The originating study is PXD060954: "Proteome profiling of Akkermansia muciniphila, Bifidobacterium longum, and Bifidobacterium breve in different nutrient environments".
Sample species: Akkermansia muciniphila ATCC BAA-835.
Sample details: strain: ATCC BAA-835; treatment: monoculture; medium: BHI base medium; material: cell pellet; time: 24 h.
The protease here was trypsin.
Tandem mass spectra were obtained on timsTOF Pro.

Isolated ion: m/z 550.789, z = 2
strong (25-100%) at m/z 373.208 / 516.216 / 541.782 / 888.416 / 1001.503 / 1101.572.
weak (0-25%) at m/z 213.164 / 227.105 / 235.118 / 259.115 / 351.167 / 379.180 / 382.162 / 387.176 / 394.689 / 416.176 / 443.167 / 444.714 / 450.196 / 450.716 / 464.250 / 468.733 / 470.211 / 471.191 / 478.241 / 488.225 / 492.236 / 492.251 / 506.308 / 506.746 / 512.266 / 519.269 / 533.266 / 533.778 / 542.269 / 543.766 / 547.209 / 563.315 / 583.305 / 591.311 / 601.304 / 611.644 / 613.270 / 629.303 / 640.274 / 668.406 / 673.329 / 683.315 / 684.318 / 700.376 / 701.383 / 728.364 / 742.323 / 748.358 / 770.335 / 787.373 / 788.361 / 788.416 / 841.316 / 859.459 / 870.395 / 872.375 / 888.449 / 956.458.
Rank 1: VLTNYHPEK (confidence 0.99)
Mods: none
Elemental formula: C50H77N13O15
Matched intensity: 52%
Backbone bonds with an ion: 6 of 8
Protein match: Glycosyl transferase group 1 (Amuc_2082, B2UPC0)
Location: 363-371
Observed mass: 1099.563 Da
Ions assigned:
- 888.416: y7
- 1001.503: y8
- 373.208: y3
- 541.782: prec-H2O(2+)
- 516.216: internal TNYH
- 787.373: y6
- 673.329: y5
- 492.251: y4-H2O
- 444.714: y7(2+)
- 728.364: b6
- 591.311: b5
- 700.376: a6
- 563.315: a5
- 235.118: internal HP
- 468.733: b8-H2O(2+)